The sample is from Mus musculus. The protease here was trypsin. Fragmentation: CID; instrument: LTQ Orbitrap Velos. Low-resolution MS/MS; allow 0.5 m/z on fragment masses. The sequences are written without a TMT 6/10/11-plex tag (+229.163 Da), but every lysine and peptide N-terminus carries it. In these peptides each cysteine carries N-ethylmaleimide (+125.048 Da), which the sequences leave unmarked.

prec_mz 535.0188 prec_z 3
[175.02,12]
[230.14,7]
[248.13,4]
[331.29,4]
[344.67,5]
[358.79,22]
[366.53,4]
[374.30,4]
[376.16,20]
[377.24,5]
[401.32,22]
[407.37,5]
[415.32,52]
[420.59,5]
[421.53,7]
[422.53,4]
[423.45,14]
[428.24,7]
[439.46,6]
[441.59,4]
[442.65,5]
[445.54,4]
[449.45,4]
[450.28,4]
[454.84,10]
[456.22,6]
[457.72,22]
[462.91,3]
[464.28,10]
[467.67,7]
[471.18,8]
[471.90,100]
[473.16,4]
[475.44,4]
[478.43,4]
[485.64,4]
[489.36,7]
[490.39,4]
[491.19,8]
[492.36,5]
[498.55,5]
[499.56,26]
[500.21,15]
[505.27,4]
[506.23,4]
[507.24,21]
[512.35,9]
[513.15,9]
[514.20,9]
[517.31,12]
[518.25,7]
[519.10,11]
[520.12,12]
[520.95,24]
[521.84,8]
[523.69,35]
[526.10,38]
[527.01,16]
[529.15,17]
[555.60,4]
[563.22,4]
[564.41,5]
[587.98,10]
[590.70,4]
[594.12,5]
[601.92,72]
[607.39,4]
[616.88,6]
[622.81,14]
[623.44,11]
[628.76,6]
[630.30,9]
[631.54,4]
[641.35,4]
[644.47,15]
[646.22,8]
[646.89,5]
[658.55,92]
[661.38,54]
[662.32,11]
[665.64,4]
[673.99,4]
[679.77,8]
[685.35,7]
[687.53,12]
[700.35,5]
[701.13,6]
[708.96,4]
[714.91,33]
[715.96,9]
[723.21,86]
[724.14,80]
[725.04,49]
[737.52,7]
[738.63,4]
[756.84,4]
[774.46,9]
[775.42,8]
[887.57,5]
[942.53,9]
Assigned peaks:
m/z 471.90: b4++
m/z 658.55: b7++
m/z 601.92: b6++
m/z 661.38: y5
m/z 415.32: b3++
m/z 714.91: b8++
m/z 358.79: b2++
m/z 401.32: y3
m/z 529.15: p-H2O+++
m/z 622.81: y8++
m/z 175.02: y1
m/z 662.32: y5 isotope
m/z 774.46: y6
m/z 942.53: b4
m/z 887.57: y7
m/z 564.41: y4
Best match: EKIIPYLLR
Estimated confidence: high
Also possible: none
PTMs: only the fixed ones | Calculated monoisotopic mass: 1602.0274 Da | Error: +4.4 ppm | Bond coverage: 8 of 8 | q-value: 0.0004 | Protein: Calcium-independent phospholipase A2-gamma (Pnpla8, Q8K1N1) | Location: 397-405 | Protein's organism: Mus musculus | Neutral mass: 1602.035 Da | Stretches of unproven order: none